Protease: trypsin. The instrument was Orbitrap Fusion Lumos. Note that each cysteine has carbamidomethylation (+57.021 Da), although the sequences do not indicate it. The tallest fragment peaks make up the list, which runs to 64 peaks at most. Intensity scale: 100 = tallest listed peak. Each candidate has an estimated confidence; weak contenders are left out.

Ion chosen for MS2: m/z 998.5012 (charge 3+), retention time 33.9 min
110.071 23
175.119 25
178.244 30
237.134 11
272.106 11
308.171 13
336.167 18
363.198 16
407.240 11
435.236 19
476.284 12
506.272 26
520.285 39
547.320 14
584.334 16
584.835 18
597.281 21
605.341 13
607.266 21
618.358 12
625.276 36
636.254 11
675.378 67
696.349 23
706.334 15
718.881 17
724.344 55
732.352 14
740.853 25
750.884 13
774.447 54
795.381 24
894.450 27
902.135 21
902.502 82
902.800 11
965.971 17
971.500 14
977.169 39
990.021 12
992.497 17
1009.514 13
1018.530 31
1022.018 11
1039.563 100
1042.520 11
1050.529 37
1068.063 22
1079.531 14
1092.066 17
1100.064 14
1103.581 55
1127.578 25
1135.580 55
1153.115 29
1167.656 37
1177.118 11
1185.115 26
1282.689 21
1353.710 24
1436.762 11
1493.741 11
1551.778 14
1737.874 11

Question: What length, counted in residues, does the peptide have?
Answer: 30 residues.

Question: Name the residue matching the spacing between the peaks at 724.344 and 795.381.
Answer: Gap of 71.037 observed, consistent with residue mass 71.037 for alanine (A).

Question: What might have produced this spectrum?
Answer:
  ASMPTHVAVGGALSVDM(ox)ADKHQVGAALSTR, 0.99

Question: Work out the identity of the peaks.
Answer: 110.07: imm H | 175.12: y1 | 237.13: int HV | 272.11: b3-H2O | 308.17: int HVA | 336.17: int PTH | 363.20: y3 | 407.24: int HVAV | 435.24: int PTHV | 476.28: y4 | 506.27: int PTHVA | 520.29: y10 2+ | 547.32: y5 | 584.33: y11 2+ | 584.84: y11 2+ iso1 | 597.28: a6 | 605.34: int PTHVAV | 607.27: b6-H2O | 618.36: y6 | 625.28: b6 | 675.38: y7 | 696.35: a7 | 706.33: b7-H2O | 718.88: y14-CH4SO 2+ | 724.34: b7 | 750.88: y14 2+ | 774.45: y8 | 795.38: b8 | 894.45: b9 | 902.14: y27 3+ | 902.50: y9 | 977.17: parent-CH4SO 3+ | 990.02: y20-CH4SO 2+ | 992.50: parent-H2O 3+ | 1018.53: y21-CH4SO 2+ | 1022.02: y20 2+ | 1039.56: y10 | 1050.53: y21 2+ | 1068.06: y22-CH4SO 2+ | 1079.53: b12 | 1100.06: y22 2+ | 1103.58: y23-CH4SO 2+ | 1135.58: y23 2+ | 1153.12: y24-CH4SO 2+ | 1167.66: y11 | 1185.12: y24 2+ | 1282.69: y12 | 1436.76: y14-CH4SO | 1493.74: b16 | 1551.78: y15-CH4SO